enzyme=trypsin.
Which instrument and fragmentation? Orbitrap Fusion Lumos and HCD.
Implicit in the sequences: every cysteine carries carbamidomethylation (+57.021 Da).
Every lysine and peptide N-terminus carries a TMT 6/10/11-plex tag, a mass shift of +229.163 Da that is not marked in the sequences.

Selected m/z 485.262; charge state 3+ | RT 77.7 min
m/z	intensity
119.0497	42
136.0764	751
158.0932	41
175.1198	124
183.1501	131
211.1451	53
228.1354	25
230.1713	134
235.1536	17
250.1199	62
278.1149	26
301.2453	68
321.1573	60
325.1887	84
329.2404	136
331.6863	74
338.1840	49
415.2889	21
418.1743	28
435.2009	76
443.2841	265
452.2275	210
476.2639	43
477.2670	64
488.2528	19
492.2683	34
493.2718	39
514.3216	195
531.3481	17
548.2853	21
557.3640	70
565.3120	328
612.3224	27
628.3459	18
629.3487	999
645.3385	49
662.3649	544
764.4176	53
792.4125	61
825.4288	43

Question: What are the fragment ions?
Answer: 175.1198 is y1; 338.1840 is y2; 452.2275 is y3; 565.3120 is y4; 662.3649 is y5; 331.6863 is y5++; 825.4288 is y6; 329.2404 is b1; 443.2841 is b2; 514.3216 is b3; 629.3487 is b4; 792.4125 is b5; 158.0932 is y1-NH3; 321.1573 is y2-NH3; 435.2009 is y3-NH3; 548.2853 is y4-NH3; 645.3385 is y5-NH3; 612.3224 is b4-NH3; 301.2453 is a1; 415.2889 is a2; 764.4176 is a5; 183.1501 is int. PL-CO; 211.1451 is int. PL; 228.1354 is int. LN; 250.1199 is int. NY-CO; 278.1149 is int. NY; 325.1887 is int. PLN; 488.2528 is int. YPLN; 136.0764 is imm(Y); 230.1713 is whole tag

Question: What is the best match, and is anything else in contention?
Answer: VNADYPLNYR
Probability: 0.99